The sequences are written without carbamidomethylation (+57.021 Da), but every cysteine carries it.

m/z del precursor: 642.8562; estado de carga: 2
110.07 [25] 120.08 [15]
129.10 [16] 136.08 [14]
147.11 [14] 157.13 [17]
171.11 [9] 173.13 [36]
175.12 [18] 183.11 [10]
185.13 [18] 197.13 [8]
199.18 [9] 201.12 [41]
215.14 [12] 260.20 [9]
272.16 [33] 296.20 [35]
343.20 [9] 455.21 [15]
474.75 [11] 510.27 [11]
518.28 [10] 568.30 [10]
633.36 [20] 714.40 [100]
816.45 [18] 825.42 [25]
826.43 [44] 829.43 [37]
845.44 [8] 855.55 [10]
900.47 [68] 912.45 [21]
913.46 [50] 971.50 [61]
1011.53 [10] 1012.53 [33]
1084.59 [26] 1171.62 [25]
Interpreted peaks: {"y1-H2O": 129.10, "y1": 147.11, "internal LA-CO": 157.13, "a2": 173.13, "b2-H2O": 183.11, "internal LA": 185.13, "internal PV": 197.13, "b2": 201.12, "y2": 260.20, "internal SLA": 272.16, "b3-H2O": 296.20, "internal SLAA": 343.20, "internal PVEE": 455.21, "y4": 518.28, "internal PVEEI": 568.30, "y6": 714.40, "y7": 829.43, "y8": 900.47, "y9": 971.50, "y10": 1084.59, "y11": 1171.62}
Proposed peptide: ISLAADPVEEIK (0.99)
Mods: none; Matched intensity: 62%; From protein: 4-hydroxy-3-methylbut-2-en-1-yl diphosphate synthase (flavodoxin) (ispG, Q9KTX1); Location: 238-249; Organism: Vibrio cholerae

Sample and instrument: The sample is from Vibrio cholerae O1 biovar El Tor str. N16961. Sample conditions: strain: N16961; material: membrane fraction; fraction: gel band 10. Digestion of the proteins employed trypsin. Instrument of acquisition: Orbitrap Fusion Lumos.